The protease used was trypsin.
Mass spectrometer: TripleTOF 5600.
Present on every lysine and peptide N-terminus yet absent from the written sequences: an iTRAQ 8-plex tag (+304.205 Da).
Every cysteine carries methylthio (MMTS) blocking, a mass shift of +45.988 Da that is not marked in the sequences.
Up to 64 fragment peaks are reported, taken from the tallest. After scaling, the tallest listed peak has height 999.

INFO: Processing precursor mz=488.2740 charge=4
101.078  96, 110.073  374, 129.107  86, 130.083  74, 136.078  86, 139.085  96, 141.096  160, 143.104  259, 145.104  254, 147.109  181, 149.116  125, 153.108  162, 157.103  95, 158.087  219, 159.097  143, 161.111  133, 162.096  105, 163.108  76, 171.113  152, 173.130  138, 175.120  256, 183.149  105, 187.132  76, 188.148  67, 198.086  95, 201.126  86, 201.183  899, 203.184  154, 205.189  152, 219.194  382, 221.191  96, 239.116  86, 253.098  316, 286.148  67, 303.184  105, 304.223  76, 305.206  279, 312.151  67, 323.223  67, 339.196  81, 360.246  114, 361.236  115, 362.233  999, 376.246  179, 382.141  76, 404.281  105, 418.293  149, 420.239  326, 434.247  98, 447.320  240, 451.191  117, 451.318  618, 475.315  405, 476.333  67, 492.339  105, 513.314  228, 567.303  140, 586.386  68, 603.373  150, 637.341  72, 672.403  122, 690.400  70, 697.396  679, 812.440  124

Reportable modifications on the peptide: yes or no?
No modifications to list.

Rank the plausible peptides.
GLQSLPTHDPSPLQR
Certainty: very high, 99%
Competing matches: none close

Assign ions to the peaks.
imm. H (110.073), y_1 (175.120), y_2-NH3 (286.148), b_1 (362.233), a_2 (447.320), int. PTHD (451.191), b_2 (475.315), y_4 (513.314), b_3 (603.373), b_4-H2O (672.403), b_4 (690.400), y_6 (697.396)

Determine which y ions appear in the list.
y1, y4 and y6.

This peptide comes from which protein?
Receptor tyrosine-protein kinase erbB-2 (ERBB2, P04626), residues 1097 to 1111.

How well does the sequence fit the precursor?
Theoretical m/z = 488.2732, thus error = +1.6 ppm.

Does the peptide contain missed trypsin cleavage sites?
No missed sites.